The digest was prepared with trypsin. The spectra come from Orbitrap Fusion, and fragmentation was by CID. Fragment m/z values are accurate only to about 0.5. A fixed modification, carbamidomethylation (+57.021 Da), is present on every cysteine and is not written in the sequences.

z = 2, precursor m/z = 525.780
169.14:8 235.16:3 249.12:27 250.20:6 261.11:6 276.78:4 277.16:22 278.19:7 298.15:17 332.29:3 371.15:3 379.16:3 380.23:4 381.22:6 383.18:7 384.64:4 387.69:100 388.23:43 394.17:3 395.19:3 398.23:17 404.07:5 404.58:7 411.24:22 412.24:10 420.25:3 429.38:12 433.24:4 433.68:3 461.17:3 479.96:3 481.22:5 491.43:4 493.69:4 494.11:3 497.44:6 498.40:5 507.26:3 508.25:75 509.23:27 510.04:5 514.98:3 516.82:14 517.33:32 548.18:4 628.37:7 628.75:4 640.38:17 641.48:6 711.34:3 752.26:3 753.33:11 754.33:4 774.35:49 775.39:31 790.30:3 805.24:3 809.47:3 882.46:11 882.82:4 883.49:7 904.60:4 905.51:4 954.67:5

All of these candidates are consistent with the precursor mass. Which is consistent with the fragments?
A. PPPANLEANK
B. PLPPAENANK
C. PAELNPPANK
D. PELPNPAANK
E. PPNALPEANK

Final answer: C, PAELNPPANK. In terms of matched b and y ions, the counts are 6 for A, 5 for B, 11 for C, 7 for D and 7 for E.

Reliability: 99%
Fragment annotation: 169.14 b2, 261.11 y2, 298.15 b3, 332.29 y3, 383.18 a4, 411.24 b4, 429.38 y4, 507.26 b5-18, 508.25 b5-17, 509.23 b5-17 iso1, 516.82 prec-18^2, 640.38 y6, 641.48 y6 iso1, 753.33 y7, 754.33 y7 iso1, 882.46 y8, 904.60 b9